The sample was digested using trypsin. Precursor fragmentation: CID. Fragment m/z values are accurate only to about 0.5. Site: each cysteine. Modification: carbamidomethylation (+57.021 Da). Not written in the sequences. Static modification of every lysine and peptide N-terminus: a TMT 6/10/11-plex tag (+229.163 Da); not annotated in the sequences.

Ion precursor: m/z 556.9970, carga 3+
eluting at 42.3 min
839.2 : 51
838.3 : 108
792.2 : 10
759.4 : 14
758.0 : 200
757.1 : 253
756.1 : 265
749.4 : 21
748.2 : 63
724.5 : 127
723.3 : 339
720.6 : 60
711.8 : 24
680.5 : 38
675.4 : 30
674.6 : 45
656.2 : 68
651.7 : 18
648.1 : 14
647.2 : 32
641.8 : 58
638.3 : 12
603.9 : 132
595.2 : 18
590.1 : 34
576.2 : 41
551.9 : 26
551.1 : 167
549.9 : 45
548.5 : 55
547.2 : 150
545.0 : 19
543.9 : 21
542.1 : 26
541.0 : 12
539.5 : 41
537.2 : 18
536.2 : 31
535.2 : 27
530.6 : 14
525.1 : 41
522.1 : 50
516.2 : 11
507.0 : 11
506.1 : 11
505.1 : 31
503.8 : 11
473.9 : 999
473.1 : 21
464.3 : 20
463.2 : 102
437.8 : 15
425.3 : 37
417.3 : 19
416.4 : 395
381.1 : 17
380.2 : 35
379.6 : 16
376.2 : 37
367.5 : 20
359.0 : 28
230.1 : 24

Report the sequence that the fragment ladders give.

Neutral mass 1667.969 Da (precursor m/z 556.9970, 3+).

y series from the C-terminal end, starting value H2O + H+ (19.018):
y1 376.2: +357.2 = K(+229.16)
y2 463.2: +87.0 = S
y3 576.2: +113.0 = L/I
y4 723.3: +147.1 = F
y5 838.3: +115.0 = D
Taking the last y ion from MH+ leaves 830.7 = an unassigned stretch

What the steps support is [830.7]DFLSK; they leave the rest open. Mass does not tell L from I, so L stands for either.

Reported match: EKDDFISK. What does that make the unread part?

[TMT6plex]-EK[TMT6plex]D weighs 830.490, for the gap of 830.7.
Calculated mass 1667.970 Da; observed 1667.969 Da.

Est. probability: 0.99
Assigned peaks:
* 376.2 = y1
* 463.2 = y2
* 576.2 = y3
* 723.3 = y4
* 838.3 = y5
* 416.4 = b3(2+)
* 473.9 = b4(2+)
* 547.2 = b5(2+)
* 603.9 = b6(2+)
* 551.1 = p-H2O(3+)
* 464.3 = y2 iso1
* 724.5 = y4 iso1
* 839.2 = y5 iso1